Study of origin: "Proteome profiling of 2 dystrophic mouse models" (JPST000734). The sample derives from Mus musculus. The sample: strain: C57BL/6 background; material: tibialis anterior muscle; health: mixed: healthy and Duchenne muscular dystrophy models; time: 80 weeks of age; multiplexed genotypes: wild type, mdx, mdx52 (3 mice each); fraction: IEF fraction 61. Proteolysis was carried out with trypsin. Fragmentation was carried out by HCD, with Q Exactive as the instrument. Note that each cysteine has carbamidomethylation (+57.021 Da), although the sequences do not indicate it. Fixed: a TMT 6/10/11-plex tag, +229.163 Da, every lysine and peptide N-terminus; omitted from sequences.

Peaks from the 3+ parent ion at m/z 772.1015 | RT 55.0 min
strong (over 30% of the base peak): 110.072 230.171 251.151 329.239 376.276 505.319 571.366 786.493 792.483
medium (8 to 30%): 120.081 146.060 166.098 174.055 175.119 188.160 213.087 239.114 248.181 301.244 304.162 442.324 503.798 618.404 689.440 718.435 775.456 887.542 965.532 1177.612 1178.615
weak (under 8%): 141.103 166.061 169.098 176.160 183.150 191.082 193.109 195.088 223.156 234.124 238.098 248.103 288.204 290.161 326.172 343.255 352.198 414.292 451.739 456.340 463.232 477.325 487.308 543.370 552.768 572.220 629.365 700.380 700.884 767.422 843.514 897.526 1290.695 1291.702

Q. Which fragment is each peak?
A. 376.276 (y1), 505.319 (y2), 618.404 (y3), 689.440 (y4), 786.493 (y5), 887.542 (y6), 329.239 (b1), 442.324 (b2), 571.366 (b3), 718.435 (b4), 775.456 (b5), 965.532 (b6), 1177.612 (b8), 1290.695 (b9), 487.308 (y2-H2O), 503.798 (y7-H2O 2+), 301.244 (a1), 543.370 (a3), 141.103 (internal PA-CO), 169.098 (internal PA), 213.087 (internal PD), 223.156 (internal LH-CO), 239.114 (internal HT), 248.103 (internal GW[+3.9949]), 251.151 (internal LH), 326.172 (internal PDL), 352.198 (internal LHT), 463.232 (internal PDLH), 110.072 (immonium H), 120.081 (immonium F), 230.171 (intact tag), 1178.615 (b8 isotope), 1291.702 (b9 isotope)

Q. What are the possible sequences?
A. VLEFGW[+3.9949]PDLHTPALEK
Conf.: 0.90